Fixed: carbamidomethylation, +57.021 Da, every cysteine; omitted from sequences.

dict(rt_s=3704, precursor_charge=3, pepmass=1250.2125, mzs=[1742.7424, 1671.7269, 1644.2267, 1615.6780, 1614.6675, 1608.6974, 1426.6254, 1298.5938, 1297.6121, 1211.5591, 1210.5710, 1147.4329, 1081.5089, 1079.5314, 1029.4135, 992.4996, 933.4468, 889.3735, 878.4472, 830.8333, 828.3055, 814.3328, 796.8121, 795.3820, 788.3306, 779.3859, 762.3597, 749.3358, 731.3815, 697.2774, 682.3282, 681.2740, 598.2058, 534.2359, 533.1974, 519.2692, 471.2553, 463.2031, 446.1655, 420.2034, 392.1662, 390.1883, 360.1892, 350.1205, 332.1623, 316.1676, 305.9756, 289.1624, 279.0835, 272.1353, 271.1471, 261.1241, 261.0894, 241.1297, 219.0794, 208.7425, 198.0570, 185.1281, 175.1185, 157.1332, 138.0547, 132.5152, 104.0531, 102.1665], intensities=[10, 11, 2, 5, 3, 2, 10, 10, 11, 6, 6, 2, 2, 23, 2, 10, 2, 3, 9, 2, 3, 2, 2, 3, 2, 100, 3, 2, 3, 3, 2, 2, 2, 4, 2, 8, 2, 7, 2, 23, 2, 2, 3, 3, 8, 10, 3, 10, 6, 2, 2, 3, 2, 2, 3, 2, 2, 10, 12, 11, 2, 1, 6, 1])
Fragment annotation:
104.05,immonium M
157.13,a(2)
175.12,y(1)
185.13,b(2)
219.08,M[+15.9949]A internal
261.09,ME internal
261.12,PY internal
272.14,y(2)-NH3
279.08,MM[+15.9949] internal
289.16,y(2)
316.17,b(3)
332.16,SLM internal
350.12,MM[+15.9949]A internal
360.19,VPY internal
392.17,IMM[+15.9949] internal
420.20,y(3)
463.20,b(4)
519.27,y(4)
534.24,b(5)
682.33,y(5)
749.34,b(7)
762.36,y(6)-NH3
779.39,y(6)
830.83,b(15)-NH3 2+
878.45,y(7)
992.50,y(8)
1079.53,y(9)
1210.57,y(10)
1297.61,y(11)
1426.63,y(12)
1615.68,b(30) 2+
1671.73,y(15)
1742.74,y(16)
Proposed sequence: AIMM[+15.9949]ASQSLMCGHQDVMVAGGMESMSNVPYVMNR
Posterior probability: 50%
Alternative assignments: AIM[+15.9949]MASQSLMCGHQDVMVAGGMESMSNVPYVMNR (confidence 45%)

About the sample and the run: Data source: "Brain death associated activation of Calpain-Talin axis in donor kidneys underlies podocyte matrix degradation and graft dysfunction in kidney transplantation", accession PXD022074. Species: Homo sapiens. The study asks whether proteolytic degradation of podocyte cytoskeletal proteins in kidneys donated after brain death relates to post-transplant graft dysfunction. Pooled donor kidney biopsies from suboptimal and good outcome groups were separated by SDS-PAGE, and gel lanes were cut into slices for protein topography and migration analysis (PROTOMAP). Each pool was run in two aliquot lanes. Experimental condition: run type: fraction series; material: kidney cortex biopsy, pooled; fraction: gel slice 15. Protease used: trypsin. The instrument in this experiment was Q Exactive HF.